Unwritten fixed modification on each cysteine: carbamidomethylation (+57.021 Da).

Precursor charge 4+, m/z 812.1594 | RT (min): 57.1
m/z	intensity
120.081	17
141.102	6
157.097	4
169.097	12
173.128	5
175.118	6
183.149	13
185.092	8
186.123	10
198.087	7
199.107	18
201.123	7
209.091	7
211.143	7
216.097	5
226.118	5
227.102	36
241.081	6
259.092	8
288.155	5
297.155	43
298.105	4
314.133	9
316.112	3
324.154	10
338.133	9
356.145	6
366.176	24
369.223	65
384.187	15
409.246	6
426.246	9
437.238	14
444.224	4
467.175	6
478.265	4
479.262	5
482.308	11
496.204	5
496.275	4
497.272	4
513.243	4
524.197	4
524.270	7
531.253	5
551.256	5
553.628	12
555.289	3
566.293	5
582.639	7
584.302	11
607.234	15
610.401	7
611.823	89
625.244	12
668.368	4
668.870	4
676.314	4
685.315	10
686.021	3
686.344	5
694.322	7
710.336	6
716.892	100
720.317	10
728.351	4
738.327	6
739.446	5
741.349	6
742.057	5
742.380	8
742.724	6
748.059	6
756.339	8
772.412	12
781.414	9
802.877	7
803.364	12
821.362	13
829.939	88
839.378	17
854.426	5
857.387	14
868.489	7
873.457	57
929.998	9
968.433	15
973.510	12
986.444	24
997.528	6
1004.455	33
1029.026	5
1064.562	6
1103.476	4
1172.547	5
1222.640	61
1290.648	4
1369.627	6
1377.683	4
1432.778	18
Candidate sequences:
1) EPEEGTLTFPAQSLSPEPLPQEEEKLPPR, probability 0.99
Formula: C144H225N35O50
Monoisotopic mass: 3244.6140 Da
Mass error: -1.7 ppm
Source protein: Amyloid beta precursor protein binding family B member 1 (APBB1, O00213)
Protein positions: 333-361
Protein's organism: Homo sapiens
Observed mass: 3244.608 Da
Fragment matches: 120.081 (imm(F)); 141.102 (int. PA-CO); 157.097 (int. SP-CO); 169.097 (int. PA); 173.128 (int. SL-CO); 175.118 (y1+); 183.149 (int. PL-CO); 185.092 (int. SP); 198.087 (int. QS-H2O); 199.107 (a2+); 201.123 (int. SL); 209.091 (b2-H2O+); 211.143 (int. PL); 216.097 (int. QS); 226.118 (int. PQ); 227.102 (b2+); 241.081 (int. EE-H2O); 259.092 (int. EE); 288.155 (int. SLS); 297.155 (int. PAQ); 298.105 (int. EEG-H2O); 314.133 (int. SPE); 316.112 (int. EEG); 324.154 (int. PEP); 338.133 (b3-H2O+); 356.145 (b3+); 369.223 (y3+); 384.187 (int. PAQS); 437.238 (int. PEPL); 444.224 (int. FPAQ); 467.175 (b4-H2O+); 478.265 (y12+++); 482.308 (y4+); 497.272 (int. PAQSL); 524.197 (b5-H2O+); 553.628 (y14+++); 582.639 (y15+++); 584.302 (int. PAQSLS); 610.401 (y5+); 611.823 (y10++); 625.244 (b6-H2O+); 668.368 (y11++); 668.870 (y11++ 13C); 716.892 (y12++); 738.327 (b7-H2O+); 739.446 (y6+); 748.059 (y20+++); 756.339 (b7+); 772.412 (y13-H2O++); 781.414 (y13++); 829.939 (y14++); 839.378 (b8-H2O+); 857.387 (b8+); 868.489 (y7+); 873.457 (y15++); 929.998 (y16++); 973.510 (y17++); 986.444 (b9-H2O+); 997.528 (y8+); 1004.455 (b9+); 1029.026 (y18-NH3++); 1172.547 (b11+); 1222.640 (y10+); 1369.627 (b13-H2O+); 1432.778 (y12+)

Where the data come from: The biological material was derived from Homo sapiens. Enzymatic digestion was performed using trypsin. MS2 fragmentation method: HCD.